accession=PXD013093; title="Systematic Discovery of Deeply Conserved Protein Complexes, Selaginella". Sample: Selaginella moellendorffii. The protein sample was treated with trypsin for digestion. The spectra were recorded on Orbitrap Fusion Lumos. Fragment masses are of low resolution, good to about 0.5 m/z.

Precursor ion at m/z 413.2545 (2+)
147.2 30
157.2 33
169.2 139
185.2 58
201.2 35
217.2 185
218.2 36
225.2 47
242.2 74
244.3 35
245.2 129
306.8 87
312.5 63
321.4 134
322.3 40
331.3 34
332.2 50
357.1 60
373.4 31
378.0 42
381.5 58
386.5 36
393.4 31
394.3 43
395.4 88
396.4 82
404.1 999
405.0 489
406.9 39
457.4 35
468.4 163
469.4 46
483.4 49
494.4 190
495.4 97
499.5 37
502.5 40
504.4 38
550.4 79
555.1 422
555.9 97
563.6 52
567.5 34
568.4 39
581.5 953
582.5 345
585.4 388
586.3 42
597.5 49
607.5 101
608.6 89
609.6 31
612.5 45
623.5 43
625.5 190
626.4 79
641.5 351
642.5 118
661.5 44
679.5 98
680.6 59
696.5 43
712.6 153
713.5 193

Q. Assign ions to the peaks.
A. y1 = 147.2, y2 = 218.2, y3 = 331.3, y4 = 468.4, y5 = 581.5, y6 = 712.6, b2 = 245.2, b6 = 679.5, y2-NH3 = 201.2, b6-H2O = 661.5, a2 = 217.2, precursor-H2O++ = 404.1, y4 isotope = 469.4, y5 isotope = 582.5

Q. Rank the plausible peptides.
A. LMIHIAK
Match probability: 0.98

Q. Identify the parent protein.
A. Ribulose bisphosphate carboxylase/oxygenase activase, chloroplastic (SELMODRAFT_445595, D8SJU9), residues 145 to 151; number of other genes with the same peptide: 1.